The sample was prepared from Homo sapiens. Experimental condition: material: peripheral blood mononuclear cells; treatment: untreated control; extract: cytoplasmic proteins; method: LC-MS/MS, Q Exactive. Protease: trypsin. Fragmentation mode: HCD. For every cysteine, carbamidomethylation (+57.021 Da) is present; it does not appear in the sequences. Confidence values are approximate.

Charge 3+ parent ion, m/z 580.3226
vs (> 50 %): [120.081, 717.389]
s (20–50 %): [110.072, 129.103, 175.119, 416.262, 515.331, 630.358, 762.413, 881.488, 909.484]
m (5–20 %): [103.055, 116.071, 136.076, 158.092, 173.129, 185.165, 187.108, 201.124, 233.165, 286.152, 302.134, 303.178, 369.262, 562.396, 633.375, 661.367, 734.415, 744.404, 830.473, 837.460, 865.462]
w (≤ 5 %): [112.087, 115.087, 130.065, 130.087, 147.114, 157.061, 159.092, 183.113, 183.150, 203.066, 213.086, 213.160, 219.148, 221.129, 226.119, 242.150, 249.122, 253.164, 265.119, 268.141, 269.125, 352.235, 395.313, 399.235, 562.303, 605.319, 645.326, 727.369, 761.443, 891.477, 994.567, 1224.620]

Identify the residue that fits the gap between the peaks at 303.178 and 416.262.
The gap equals 113.084 and corresponds to leucine or isoleucine (L/I), which has a residue mass of 113.084.

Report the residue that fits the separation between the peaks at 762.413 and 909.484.
It works out to 147.071, which fits phenylalanine (F) (residue mass 147.068).

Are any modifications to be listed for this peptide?
No, nothing to report.

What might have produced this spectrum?
1. VLRYETFISDVLQR [high]

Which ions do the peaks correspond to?
175.119 y(1)
303.178 y(2)
416.262 y(3)
515.331 y(4)
630.358 y(5)
717.389 y(6)
830.473 y(7)
213.160 b(2)
369.262 b(3)
661.367 b(5)
762.413 b(6)
909.484 b(7)
1224.620 b(10)
158.092 y(1)-NH3
286.152 y(2)-NH3
399.235 y(3)-NH3
352.235 b(3)-NH3
744.404 b(6)-H2O
891.477 b(7)-H2O
185.165 a(2)
633.375 a(5)
881.488 a(7)
173.129 internal IS-CO
183.113 internal IS-H2O
201.124 internal IS
203.066 internal SD
221.129 internal TF-CO
242.150 internal LQ
249.122 internal TF
302.134 internal SDV
562.303 internal LRYE
112.087 R-NH3 immonium
120.081 F immonium
136.076 Y immonium

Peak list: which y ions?
y1, y2, y3, y4, y5, y6 and y7.